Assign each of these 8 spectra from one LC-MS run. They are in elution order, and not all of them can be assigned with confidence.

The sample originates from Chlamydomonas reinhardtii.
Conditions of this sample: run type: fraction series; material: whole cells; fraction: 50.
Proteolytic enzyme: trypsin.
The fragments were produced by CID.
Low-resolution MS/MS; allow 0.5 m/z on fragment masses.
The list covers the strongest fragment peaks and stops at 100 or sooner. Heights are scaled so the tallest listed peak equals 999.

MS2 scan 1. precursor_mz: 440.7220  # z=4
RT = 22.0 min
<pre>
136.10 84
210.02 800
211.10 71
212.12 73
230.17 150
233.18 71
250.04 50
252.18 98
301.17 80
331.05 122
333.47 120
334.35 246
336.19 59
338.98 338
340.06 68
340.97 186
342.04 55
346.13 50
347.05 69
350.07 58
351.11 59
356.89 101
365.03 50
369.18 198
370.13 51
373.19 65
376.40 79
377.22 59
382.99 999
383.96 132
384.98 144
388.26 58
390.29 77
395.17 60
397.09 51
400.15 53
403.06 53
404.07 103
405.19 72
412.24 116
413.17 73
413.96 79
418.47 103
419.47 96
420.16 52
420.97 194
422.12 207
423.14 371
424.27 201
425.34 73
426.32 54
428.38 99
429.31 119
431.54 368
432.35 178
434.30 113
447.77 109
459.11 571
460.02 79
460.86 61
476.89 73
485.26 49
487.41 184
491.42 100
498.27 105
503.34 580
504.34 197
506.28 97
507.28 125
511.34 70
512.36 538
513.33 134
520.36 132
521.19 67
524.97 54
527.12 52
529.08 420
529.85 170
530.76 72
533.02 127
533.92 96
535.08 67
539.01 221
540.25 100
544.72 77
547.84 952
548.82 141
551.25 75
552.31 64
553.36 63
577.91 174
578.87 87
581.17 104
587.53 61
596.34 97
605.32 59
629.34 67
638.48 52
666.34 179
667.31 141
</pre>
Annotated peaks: 388.26 is y(3)+ +KIK, 503.34 is y(4)+ +N[+0.9840], 666.34 is y(5)+ +Y, 491.42 is y(8)++ +DEA, 301.17 is b(2)+ +YH, 551.25 is b(4)+ +LH, 447.77 is b(7)++ +EVD, 512.36 is b(8)++ +E, 547.84 is b(9)++ +A, 136.10 is Imm-Y, 504.34 is y(4)+ isotope
Ranking:
- YHLHEVDEAYN[+0.9840]KIK - very likely, 95%

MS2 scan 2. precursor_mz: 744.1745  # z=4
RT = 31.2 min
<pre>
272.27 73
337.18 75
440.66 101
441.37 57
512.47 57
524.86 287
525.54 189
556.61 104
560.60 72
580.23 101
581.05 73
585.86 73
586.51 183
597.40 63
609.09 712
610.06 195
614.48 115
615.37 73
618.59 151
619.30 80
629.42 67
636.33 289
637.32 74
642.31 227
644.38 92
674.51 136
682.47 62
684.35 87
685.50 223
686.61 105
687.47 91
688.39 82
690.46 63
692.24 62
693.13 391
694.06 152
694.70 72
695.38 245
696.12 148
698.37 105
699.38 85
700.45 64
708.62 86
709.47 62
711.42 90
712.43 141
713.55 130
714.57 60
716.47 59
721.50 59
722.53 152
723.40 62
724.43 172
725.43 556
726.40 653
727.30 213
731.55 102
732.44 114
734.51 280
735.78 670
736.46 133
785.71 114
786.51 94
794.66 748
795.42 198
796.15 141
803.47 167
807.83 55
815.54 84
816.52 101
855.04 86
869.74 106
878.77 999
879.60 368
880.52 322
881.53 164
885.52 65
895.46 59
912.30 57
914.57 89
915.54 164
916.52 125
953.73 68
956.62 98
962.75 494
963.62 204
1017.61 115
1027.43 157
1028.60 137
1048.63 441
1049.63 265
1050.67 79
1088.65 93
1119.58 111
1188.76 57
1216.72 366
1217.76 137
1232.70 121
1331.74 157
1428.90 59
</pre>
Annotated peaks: 712.43 is y(8)+, 1048.63 is y(12)+, 524.86 is y(12)++, 1119.58 is y(13)+ +A, 1216.72 is y(14)+ +P, 609.09 is y(14)++, 644.38 is y(15)++ +A, 682.47 is b(8)+, 895.46 is b(11)+ +AAA, 794.66 is b(18)++, 878.77 is b(20)++ +PA, 618.59 is b(21)+++ +P, 962.75 is b(22)++ +A, 642.31 is b(22)+++, 698.37 is b(24)+++ +PA, 597.40 is y(7)-H2O+, 736.46 is b(9)-NH3+, 869.74 is b(20)-H2O++, 953.73 is b(22)-H2O++, 693.13 is y(16)++ or y(23)+++, 695.38 is b(16)++ or y(8)-NH3+, 1049.63 is y(12)+ isotope, 1217.76 is y(14)+ isotope
Ranking:
- AATAKPAAAAAKPTPAPTPAPAPAPAPAVALGGK as its M+2 isotope - very likely, 90%

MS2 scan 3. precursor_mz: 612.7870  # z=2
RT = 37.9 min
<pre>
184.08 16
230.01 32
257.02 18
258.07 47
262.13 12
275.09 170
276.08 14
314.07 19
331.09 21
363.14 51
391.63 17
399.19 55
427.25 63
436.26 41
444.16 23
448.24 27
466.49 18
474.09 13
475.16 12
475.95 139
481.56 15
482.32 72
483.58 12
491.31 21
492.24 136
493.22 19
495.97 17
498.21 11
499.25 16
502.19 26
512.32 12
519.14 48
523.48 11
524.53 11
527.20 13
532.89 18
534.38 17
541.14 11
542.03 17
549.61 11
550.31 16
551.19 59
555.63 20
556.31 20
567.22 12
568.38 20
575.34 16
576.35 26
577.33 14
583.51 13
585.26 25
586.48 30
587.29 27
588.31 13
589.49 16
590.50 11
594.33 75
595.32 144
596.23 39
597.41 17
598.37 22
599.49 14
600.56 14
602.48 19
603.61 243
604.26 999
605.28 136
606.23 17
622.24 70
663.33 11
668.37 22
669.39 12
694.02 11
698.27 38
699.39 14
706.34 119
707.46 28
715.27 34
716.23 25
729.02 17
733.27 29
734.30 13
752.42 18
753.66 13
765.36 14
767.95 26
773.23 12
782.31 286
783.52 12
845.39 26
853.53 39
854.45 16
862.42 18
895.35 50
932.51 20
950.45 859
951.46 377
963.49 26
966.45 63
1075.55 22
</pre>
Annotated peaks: 363.14 is y(3)+ +TSR, 492.24 is y(4)+ +E, 605.28 is y(5)+ +L, 706.34 is y(6)+ +T, 853.53 is y(7)+ +F, 427.25 is y(7)++, 950.45 is y(8)+ +P, 475.95 is y(8)++, 275.09 is b(2)+ +C[+57.0215]N, 519.14 is b(4)+ +PF, 733.27 is b(6)+ +TL, 963.49 is b(8)+ +ET, 932.51 is y(8)-H2O+, 258.07 is b(2)-NH3+, 502.19 is b(4)-NH3+, 715.27 is b(6)-H2O+, 845.39 is b(7)-NH3+, 603.61 is prec-H2O++, 493.22 is y(4)+ isotope, 606.23 is y(5)+ isotope, 707.46 is y(6)+ isotope, 734.30 is b(6)+ isotope, 854.45 is y(7)+ isotope, 951.46 is y(8)+ isotope
Ranking:
- C[+57.0215]NPFTLETSR - near certain, 99%

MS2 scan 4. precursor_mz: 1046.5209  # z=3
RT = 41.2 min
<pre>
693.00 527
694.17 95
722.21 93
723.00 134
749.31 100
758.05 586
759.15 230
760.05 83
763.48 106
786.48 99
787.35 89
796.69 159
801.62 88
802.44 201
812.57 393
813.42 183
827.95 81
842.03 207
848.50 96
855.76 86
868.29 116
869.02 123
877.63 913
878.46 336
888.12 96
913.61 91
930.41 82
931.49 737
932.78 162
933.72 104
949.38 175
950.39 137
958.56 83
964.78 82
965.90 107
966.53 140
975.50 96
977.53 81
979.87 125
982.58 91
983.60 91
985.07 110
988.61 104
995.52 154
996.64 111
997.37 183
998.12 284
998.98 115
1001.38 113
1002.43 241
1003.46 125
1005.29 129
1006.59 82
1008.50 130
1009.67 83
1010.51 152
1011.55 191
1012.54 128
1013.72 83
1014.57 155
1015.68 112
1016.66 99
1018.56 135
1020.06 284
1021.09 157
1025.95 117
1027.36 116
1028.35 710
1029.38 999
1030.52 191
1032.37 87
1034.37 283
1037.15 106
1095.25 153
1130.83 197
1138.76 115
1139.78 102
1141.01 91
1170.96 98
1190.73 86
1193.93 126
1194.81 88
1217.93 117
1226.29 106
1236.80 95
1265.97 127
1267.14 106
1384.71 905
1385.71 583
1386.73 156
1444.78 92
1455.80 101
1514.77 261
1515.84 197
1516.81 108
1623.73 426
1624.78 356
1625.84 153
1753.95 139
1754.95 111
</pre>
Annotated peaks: 763.48 is y(7)+, 949.38 is y(9)+ +AN[+0.9840], 1190.73 is y(12)+ +AAV, 1384.71 is y(14)+ +PP, 693.00 is y(14)++, 1455.80 is y(15)+ +A, 1623.73 is y(17)+ +PA, 812.57 is y(17)++, 1029.38 is y(21)++, 982.58 is b(11)+, 1514.77 is b(16)+, 758.05 is b(16)++, 842.03 is b(18)++ +PA, 1753.95 is b(19)+ +A, 877.63 is b(19)++, 1095.25 is b(24)++, 1130.83 is b(25)++ +A, 1385.71 is y(14)+ isotope, 1515.84 is b(16)+ isotope, 1624.78 is y(17)+ isotope, 1754.95 is b(19)+ isotope
Ranking:
- APHATPPPAAAVQYAAPAAPPAAVAN[+0.9840]GVSDEEK - very likely, 85%

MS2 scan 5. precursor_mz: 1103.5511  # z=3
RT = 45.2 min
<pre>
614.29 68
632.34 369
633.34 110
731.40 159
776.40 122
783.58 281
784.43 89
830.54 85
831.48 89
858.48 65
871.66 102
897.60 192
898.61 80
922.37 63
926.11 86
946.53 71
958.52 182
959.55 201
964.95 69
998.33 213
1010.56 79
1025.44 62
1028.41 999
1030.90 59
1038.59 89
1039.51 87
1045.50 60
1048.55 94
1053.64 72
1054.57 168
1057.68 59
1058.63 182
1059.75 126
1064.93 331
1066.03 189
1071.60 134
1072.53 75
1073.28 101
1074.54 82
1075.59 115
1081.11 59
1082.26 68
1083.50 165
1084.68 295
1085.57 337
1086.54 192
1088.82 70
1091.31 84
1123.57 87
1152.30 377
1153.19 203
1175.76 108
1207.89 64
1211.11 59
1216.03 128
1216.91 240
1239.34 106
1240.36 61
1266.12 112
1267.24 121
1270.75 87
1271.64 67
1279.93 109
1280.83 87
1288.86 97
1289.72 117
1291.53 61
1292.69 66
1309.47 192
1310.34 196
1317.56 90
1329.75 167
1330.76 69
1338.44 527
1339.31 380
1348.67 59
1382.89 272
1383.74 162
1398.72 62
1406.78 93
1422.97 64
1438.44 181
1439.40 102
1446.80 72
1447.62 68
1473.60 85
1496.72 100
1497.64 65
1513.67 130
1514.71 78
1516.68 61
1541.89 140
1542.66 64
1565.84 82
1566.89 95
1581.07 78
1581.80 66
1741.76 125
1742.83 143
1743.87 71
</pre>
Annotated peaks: 632.34 is y(6)+, 731.40 is y(7)+ +V, 830.54 is y(8)+ +V, 958.52 is y(9)+ +K, 1071.60 is y(10)+ +I, 1291.53 is y(12)+ +GY, 1348.67 is y(13)+ +G, 1565.84 is y(15)+ +C[+57.0215]G, 783.58 is y(15)++, 897.60 is y(17)++ +LD, 1083.50 is y(20)++ +EQD, 1152.30 is y(21)++ +H, 1216.03 is y(22)++ +K, 1266.12 is y(23)++ +V, 1309.47 is y(24)++ +S, 1382.89 is y(25)++ +F, 922.37 is y(25)+++, 1446.80 is y(26)++ +Q, 964.95 is y(26)+++, 1064.93 is y(29)+++ +TVV, 1270.75 is b(11)+, 1398.72 is b(12)+ +Q, 1513.67 is b(13)+ +D, 1741.76 is b(15)+ +LD, 871.66 is b(15)++, 1239.34 is b(22)++, 1288.86 is b(23)++ +V, 1338.44 is b(24)++ +V, 1581.07 is b(29)++, 614.29 is y(6)-H2O+, 1053.64 is y(10)-H2O+, 858.48 is b(8)-H2O+, 1123.57 is b(10)-H2O+, 1028.41 is b(19)-H2O++ or b(19)-NH3++, 1054.57 is y(10)-NH3+ or b(29)+++, 1496.72 is b(13)-NH3+ or y(27)++, 633.34 is y(6)+ isotope, 1072.53 is y(10)+ isotope, 1271.64 is b(11)+ isotope, 1514.71 is b(13)+ isotope, 1566.89 is y(15)+ isotope, 1742.83 is b(15)+ isotope
Ranking:
- DTVVQFSVKHEQDLDC[+57.0215]GGGYIKVVPATSEK as its M+2 isotope - near certain, 98%

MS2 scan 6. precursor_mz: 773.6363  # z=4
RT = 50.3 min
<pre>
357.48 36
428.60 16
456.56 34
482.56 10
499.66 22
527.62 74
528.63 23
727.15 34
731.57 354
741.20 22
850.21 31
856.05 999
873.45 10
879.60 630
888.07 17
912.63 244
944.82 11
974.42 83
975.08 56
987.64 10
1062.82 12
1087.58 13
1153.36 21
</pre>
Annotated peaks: 974.42 is y(24)+++, 456.56 is b(4)+, 527.62 is b(5)+ +A, 499.66 is a(5)+, 528.63 is b(5)+ isotope
Ranking:
- GIWVAPDIDNPDYVHDDKLYNFKDLK as its M+1 isotope - likely, 65%

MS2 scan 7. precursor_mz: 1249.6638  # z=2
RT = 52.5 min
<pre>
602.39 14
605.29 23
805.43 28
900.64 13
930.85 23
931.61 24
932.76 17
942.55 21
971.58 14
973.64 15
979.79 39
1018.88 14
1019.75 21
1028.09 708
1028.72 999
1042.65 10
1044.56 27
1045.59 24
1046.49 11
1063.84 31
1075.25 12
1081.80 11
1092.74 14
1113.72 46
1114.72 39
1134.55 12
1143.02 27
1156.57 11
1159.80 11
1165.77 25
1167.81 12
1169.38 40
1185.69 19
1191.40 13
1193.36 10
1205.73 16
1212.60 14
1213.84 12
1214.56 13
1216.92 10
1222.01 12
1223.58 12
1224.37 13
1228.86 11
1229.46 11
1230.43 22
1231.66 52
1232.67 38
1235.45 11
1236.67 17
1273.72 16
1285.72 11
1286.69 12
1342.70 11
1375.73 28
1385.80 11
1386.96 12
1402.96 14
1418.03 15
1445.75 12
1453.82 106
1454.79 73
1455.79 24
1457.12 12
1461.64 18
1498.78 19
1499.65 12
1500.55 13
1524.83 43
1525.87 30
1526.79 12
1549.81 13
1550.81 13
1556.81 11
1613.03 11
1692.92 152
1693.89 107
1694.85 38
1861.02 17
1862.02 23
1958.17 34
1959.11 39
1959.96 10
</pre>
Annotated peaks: 1113.72 is y(11)+, 1453.82 is y(15)+, 1524.83 is y(16)+ +A, 1692.92 is y(18)+ +PA, 1958.17 is y(21)+ +PPA, 979.79 is y(21)++, 1028.09 is y(22)++ +P, 1063.84 is y(23)++ +A, 805.43 is b(10)+, 1044.56 is b(13)+ +PAA, 1455.79 is b(18)+, 1114.72 is y(11)+ isotope, 1454.79 is y(15)+ isotope, 1525.87 is y(16)+ isotope, 1693.89 is y(18)+ isotope, 1959.11 is y(21)+ isotope
Ranking:
- AAATGAPPPAPAAPAGDAAASNLANLLR as its M+1 isotope - near certain, 99%

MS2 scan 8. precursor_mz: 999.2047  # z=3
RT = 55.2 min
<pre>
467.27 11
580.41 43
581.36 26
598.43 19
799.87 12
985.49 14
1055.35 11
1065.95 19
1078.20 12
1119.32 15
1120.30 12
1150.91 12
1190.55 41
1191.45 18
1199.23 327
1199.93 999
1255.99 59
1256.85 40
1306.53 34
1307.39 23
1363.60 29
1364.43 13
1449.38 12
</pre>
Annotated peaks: 1199.23 is y(21)++, 1255.99 is y(22)++ +I, 1306.53 is y(23)++ +T, 1363.60 is y(24)++ +N, 580.41 is b(6)-H2O+
Ranking:
- LGVNTIPGIEEVNIFKDDSVIHFVNPK as its M+1 isotope - likely, 80%